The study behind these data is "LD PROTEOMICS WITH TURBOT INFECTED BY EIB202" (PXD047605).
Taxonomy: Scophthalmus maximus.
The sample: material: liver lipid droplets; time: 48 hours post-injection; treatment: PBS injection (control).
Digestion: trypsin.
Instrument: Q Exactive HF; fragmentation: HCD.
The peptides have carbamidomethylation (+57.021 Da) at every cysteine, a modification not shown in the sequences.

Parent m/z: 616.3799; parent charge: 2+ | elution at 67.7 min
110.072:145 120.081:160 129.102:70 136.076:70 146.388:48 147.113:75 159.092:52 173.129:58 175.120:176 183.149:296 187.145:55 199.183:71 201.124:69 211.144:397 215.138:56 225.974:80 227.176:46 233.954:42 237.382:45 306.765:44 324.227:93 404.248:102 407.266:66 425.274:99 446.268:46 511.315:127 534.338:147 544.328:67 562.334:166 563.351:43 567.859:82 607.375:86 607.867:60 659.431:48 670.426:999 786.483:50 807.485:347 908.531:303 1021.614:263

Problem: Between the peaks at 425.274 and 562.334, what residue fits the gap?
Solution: The spacing of 137.060 matches histidine (H), whose residue mass is 137.059.

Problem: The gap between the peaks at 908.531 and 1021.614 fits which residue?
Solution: Between the peaks lies a gap of 113.083, matching leucine or isoleucine (L/I), for which the residue mass is 113.084.

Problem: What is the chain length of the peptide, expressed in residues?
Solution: A total of 11 residues.

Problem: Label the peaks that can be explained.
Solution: y1 at 175.120, y6 at 670.426, y7 at 807.485, y7 2+ at 404.248, y8 at 908.531, y9 at 1021.614, y9 2+ at 511.315, y10 2+ at 567.859, b2 at 211.144, b3 at 324.227, b4 at 425.274, b5 at 562.334, b4-H2O at 407.266, b5-H2O at 544.328, a2 at 183.149, a5 at 534.338, precursor-H2O 2+ at 607.375, precursor-NH3 2+ at 607.867, internal LT-CO at 187.145, internal LL-CO at 199.183, internal LT at 215.138, internal LL at 227.176, imm. H at 110.072

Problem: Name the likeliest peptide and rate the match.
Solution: PLLTHPLLATR (high)

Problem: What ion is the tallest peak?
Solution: The peak at m/z 670.426 comes from y6, that is, the last 6 residues (PLLATR), charge 1+.